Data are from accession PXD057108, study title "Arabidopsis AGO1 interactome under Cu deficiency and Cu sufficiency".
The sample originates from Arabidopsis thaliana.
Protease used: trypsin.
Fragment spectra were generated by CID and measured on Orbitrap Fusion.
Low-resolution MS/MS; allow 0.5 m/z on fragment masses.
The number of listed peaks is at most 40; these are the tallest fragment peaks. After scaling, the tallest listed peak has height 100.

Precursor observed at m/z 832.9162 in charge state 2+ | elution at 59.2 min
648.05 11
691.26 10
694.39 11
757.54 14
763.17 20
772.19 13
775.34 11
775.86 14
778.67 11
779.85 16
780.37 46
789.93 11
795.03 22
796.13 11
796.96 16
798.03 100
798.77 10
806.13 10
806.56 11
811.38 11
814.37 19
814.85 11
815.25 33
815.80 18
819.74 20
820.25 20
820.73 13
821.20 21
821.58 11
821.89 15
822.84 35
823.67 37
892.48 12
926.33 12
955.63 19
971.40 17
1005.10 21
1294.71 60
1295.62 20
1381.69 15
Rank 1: SPVSPIIEDSVFSC[Carbamidomethyl]K
Reliability: 90%
Mods: carbamidomethylation on C14 | Calculated mass: 1663.8127 Da | Error: +3.1 ppm | Matched intensity: 17% | Bond coverage: 3 of 14 | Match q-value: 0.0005 | Source protein: Calmodulin-interacting protein 111 (CIP111, Q9LET7) | Taxon: Arabidopsis thaliana | Measured neutral mass: 1663.818 Da
Labelled peaks: 648.05 is y11(2+); 694.39 is b7; 971.40 is y8; 1294.71 is y11; 1295.62 is y11 13C; 1381.69 is y12